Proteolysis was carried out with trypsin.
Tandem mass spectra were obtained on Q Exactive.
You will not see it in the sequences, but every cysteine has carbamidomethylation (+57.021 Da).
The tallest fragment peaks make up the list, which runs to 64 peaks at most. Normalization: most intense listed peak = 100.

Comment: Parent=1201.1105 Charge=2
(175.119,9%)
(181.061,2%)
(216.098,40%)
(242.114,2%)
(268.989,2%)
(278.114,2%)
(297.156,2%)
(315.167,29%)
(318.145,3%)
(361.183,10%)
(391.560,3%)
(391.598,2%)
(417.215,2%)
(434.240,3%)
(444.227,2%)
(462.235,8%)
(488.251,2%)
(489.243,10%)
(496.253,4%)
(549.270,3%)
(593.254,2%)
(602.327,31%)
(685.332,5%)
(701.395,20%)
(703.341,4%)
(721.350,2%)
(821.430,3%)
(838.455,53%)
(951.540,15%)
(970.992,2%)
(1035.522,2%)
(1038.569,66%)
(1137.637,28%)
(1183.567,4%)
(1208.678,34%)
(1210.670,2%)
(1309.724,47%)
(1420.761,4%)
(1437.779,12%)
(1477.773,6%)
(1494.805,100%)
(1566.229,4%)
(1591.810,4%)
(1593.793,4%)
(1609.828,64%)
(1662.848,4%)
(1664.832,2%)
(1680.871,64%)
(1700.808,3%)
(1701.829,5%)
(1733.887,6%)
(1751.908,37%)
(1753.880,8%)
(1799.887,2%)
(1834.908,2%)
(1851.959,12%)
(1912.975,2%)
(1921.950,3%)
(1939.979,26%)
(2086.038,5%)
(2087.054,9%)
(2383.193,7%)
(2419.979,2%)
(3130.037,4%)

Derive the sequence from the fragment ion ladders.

From precursor m/z 1201.1105 and charge 2+, the neutral mass comes to 2400.206 Da.

y ions: C-terminus first, starting mass water plus a proton (19.018):
y1 175.119: +156.101 = R
y 361.183: +186.064 = maybe W, or A + D, or E + G; order not shown
y 489.243: +128.060 = Q
y 602.327: +113.084 = L/I
y 701.395: +99.068 = V
y 838.455: +137.060 = H
y 951.540: +113.085 = L/I
y 1038.569: +87.029 = S
y 1137.637: +99.068 = V
y 1208.678: +71.041 = A
y 1309.724: +101.046 = T
y 1437.779: +128.055 = Q
y 1494.805: +57.026 = G
y 1609.828: +115.023 = D
y 1680.871: +71.043 = A
y 1751.908: +71.037 = A
y 1939.979: +188.071 = maybe G + M, or S + T; order not shown
y 2087.054: +147.075 = F
Step from the last y ion to MH+: 314.16 = maybe K + W; order not shown

For the b series, read from the N-terminus and start from a proton (1.007):
b2 216.098: +215.091 = maybe N + T, or Q + S; order not shown
b3 315.167: +99.069 = V
b4 462.235: +147.068 = F
b5 549.270: +87.035 = S
b7 721.350: +172.080 = maybe A + T; order not shown
b 1799.887: +1078.537 = an open gap
b 1912.975: +113.088 = L/I

Given the precursor mass, the b ion at 549.270 and the y ion at 1751.908 break bonds that are 101.04 apart: T

So far the sequence reads [gap 215.091]VFSTAADGQTAVSLHVLQ[gap 186.064]R, with masses in place of the unread parts. L stands for leucine or isoleucine, which have the same mass.

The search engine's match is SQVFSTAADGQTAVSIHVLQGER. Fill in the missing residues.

The gap of 215.091 is SQ, calculated 215.091.
The gap of 186.064 is GE, calculated 186.064.
Whole peptide: calculated 2400.203 Da, measured 2400.206.

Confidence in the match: secure
Fragment annotation: 175.119 = y(1), 216.098 = b(2), 297.156 = b(3)-H2O, 315.167 = b(3), 361.183 = y(3), 434.240 = a(4), 444.227 = b(4)-H2O, 462.235 = b(4), 489.243 = y(4), 549.270 = b(5), 602.327 = y(5), 701.395 = y(6), 703.341 = b(7)-H2O, 721.350 = b(7), 821.430 = y(7)-NH3, 838.455 = y(7), 951.540 = y(8), 1035.522 = y(20)-NH3 2+, 1038.569 = y(9), 1137.637 = y(10), 1208.678 = y(11), 1309.724 = y(12), 1420.761 = y(13)-NH3, 1437.779 = y(13), 1477.773 = y(14)-NH3, 1494.805 = y(14), 1591.810 = y(15)-H2O, 1609.828 = y(15), 1662.848 = y(16)-H2O, 1680.871 = y(16), 1733.887 = y(17)-H2O, 1751.908 = y(17), 1799.887 = b(18), 1912.975 = b(19), 1939.979 = y(19), 2087.054 = y(20)